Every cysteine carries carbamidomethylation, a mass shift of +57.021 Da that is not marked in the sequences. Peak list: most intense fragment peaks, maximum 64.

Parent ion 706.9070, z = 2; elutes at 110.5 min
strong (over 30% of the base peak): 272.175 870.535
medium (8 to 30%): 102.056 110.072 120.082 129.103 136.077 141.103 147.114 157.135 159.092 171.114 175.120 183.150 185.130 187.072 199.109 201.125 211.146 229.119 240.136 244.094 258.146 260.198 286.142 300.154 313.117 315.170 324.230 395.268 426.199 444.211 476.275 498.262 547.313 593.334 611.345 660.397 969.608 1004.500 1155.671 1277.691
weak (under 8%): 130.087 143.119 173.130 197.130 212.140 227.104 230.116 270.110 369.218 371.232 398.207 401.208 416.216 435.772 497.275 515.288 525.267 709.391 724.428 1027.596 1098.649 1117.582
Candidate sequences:
* GSIGEVPIIASELK (prob. 99%)
Mods: none; Matched intensity: 49%; Backbone bonds with an ion: 9 of 13; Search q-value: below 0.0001; Taxon: Candida albicans; Precursor neutral mass: 1411.799 Da; Residues whose order the peaks leave open: G1-I3, P7-I8, S11-E12
Fragment matches:
* 102.056 = immonium E
* 129.103 = y1-H2O
* 130.087 = y1-NH3
* 147.114 = y1
* 240.136 = b3-H2O
* 258.146 = b3
* 260.198 = y2
* 286.142 = GEV internal
* 315.170 = b4
* 324.230 = PII internal
* 371.232 = y3-H2O
* 395.268 = PIIA internal
* 401.208 = IASE internal
* 416.216 = a5
* 426.199 = b5-H2O
* 435.772 = y8++
* 444.211 = b5
* 476.275 = y4
* 525.267 = b6-H2O
* 547.313 = y5
* 611.345 = PIIASE internal
* 660.397 = y6
* 870.535 = y8
* 969.608 = y9
* 1098.649 = y10
* 1155.671 = y11

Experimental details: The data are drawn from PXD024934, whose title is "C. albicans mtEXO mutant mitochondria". Sample organism: Candida albicans. Cleaved with trypsin. Fragmentation by HCD; spectra measured on LTQ Orbitrap Elite.